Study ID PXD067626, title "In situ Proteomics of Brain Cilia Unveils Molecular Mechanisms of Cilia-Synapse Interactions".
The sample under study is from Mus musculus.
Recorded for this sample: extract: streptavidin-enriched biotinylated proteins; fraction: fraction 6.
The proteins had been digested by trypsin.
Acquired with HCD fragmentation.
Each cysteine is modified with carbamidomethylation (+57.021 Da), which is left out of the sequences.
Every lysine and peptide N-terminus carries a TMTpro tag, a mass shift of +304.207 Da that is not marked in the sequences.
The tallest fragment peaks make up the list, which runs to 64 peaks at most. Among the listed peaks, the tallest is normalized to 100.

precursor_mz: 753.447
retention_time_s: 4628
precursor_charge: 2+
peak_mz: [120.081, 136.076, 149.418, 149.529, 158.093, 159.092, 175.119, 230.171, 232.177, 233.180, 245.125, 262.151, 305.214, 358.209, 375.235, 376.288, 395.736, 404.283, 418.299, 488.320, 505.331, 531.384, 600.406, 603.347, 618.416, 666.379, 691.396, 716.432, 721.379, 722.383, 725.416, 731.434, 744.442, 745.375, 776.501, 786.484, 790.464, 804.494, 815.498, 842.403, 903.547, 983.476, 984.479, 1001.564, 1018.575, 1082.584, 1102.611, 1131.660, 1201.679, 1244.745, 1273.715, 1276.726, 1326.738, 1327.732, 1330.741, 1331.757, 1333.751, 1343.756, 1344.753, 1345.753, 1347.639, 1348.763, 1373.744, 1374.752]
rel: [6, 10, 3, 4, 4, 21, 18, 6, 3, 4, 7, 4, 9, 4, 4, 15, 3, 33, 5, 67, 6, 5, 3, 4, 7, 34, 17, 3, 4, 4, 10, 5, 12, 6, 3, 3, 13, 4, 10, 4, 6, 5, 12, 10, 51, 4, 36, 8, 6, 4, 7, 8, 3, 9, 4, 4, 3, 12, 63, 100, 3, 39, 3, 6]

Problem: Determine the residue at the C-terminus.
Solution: Arginine [R].

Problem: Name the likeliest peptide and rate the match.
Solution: VTGEVLDILSR 99%

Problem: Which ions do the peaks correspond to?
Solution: 175.119 (y1) | 262.151 (y2) | 375.235 (y3) | 488.320 (y4) | 603.347 (y5) | 716.432 (y6) | 815.498 (y7) | 1001.564 (y9) | 1102.611 (y10) | 404.283 (b1) | 505.331 (b2) | 691.396 (b4) | 790.464 (b5) | 903.547 (b6) | 1018.575 (b7) | 1131.660 (b8) | 1244.745 (b9) | 158.093 (y1-NH3) | 245.125 (y2-NH3) | 358.209 (y3-NH3) | 376.288 (a1) | 744.442 (prec-H2O^2+) | 305.214 (whole tag)

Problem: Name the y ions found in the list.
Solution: y1, y2, y3, y4, y5, y6, y7, y9 and y10.

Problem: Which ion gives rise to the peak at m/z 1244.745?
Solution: At m/z 1244.745 the ion is b9, which denotes the first 9 residues (VTGEVLDIL), charge 1+.